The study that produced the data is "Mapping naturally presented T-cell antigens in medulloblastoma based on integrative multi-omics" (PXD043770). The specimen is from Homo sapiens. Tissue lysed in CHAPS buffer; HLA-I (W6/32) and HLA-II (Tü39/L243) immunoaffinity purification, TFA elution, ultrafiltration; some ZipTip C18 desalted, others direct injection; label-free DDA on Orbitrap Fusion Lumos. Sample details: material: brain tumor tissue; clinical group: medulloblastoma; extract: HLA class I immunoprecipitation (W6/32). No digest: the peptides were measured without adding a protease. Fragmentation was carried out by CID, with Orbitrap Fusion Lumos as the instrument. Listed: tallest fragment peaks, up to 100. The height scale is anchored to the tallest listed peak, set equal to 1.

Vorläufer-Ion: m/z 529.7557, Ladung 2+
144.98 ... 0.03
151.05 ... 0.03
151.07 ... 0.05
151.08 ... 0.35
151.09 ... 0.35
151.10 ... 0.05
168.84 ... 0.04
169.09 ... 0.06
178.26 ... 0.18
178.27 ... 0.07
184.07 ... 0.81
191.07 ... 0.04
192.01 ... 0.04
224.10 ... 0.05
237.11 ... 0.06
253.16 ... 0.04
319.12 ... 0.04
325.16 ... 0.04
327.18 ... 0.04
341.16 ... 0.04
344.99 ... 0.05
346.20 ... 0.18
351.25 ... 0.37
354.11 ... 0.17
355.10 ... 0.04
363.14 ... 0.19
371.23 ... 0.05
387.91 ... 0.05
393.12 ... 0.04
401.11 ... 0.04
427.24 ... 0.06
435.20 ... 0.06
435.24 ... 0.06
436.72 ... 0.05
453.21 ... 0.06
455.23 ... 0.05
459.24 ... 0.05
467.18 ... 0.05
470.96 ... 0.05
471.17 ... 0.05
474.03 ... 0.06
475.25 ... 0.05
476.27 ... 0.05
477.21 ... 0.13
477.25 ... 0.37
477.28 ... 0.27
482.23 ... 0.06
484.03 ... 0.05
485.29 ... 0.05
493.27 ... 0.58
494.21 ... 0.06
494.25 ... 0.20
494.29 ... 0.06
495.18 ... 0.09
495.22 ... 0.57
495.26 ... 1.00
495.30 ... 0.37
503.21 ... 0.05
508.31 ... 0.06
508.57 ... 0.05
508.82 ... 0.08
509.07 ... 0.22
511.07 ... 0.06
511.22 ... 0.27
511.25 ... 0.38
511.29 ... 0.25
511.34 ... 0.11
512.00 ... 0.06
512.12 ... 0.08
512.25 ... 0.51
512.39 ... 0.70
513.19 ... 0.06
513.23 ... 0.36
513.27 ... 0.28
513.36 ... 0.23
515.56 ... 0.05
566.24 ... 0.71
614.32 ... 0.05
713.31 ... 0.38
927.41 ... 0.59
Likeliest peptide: [-17.0265]-QPEEVFDVL
Confidence: 95%
Could also be: none found
Modified residues: cyclisation to pyroglutamate on the N-terminus
Formula: C49H71N9O17
Calculated monoisotopic mass: 1057.4968 Da
Error: +0.1 ppm
Intensity explained: 19%
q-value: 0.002
Neutral mass: 1057.497 Da
Stretches of unproven order: Q1-E4, D7-V8
Matched peaks: 346.20 is y3 | 493.27 is y4 | 467.18 is b4 | 566.24 is b5 | 713.31 is b6 | 927.41 is b8 | 475.25 is y4-H2O